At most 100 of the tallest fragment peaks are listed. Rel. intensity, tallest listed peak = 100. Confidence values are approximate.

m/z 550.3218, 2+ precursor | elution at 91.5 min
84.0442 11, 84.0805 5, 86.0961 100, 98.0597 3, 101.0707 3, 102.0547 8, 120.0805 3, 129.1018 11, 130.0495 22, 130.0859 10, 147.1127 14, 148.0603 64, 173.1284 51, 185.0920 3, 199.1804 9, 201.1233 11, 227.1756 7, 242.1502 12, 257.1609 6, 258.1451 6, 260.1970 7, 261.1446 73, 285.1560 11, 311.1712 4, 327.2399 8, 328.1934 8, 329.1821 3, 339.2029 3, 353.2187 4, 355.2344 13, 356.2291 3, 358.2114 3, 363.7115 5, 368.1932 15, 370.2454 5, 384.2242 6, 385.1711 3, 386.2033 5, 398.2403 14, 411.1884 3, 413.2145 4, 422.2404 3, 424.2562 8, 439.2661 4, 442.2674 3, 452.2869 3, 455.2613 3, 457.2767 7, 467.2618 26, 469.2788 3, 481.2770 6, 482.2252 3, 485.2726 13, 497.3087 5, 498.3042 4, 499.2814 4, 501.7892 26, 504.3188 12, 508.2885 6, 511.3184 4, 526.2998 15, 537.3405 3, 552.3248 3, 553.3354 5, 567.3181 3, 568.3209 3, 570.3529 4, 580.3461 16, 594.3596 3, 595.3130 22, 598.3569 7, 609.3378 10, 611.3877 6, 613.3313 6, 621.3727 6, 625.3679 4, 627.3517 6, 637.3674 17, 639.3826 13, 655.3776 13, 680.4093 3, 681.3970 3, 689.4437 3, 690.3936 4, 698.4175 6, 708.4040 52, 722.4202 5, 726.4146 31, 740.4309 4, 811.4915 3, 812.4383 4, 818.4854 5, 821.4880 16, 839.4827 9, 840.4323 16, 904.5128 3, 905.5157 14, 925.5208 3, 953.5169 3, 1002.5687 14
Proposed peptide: TVGAGVIGAIIE, near certain
Molecular formula: C49H86N12O16
Monoisotopic mass: 1098.6285 Da
Mass error: +0.5 ppm
Explained intensity: 59%
Bonds covered: 10 of 11
Measured neutral mass: 1098.629 Da
Annotated peaks:
| m/z | ion |
|---|---|
| 148.06 | y1 |
| 261.14 | y2 |
| 201.12 | b2 |
| 258.15 | b3 |
| 329.18 | b4 |
| 386.20 | b5 |
| 485.27 | b6 |
| 598.36 | b7 |
| 655.38 | b8 |
| 726.41 | b9 |
| 130.05 | y1-18 |
| 311.17 | b4-18 |
| 368.19 | b5-18 |
| 467.26 | b6-18 |
| 580.35 | b7-18 |
| 637.37 | b8-18 |
| 708.40 | b9-18 |
| 821.49 | b10-18 |
| 173.13 | a2 |
| 358.21 | a5 |
| 457.28 | a6 |
| 698.42 | a9 |
| 199.18 | internal II-28 |
| 227.18 | internal II |
| 242.15 | internal IGA |
| 285.16 | internal VGAG |
| 355.23 | internal IGAI |
| 84.04 | immonium E-18 |
| 86.10 | immonium L/I |
| 102.05 | immonium E |

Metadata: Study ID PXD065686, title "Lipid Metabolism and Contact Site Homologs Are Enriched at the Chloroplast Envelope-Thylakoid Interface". The specimen is from Lathyrus oleraceus. The enzyme used for digestion was trypsin. Acquisition was done on Orbitrap Eclipse.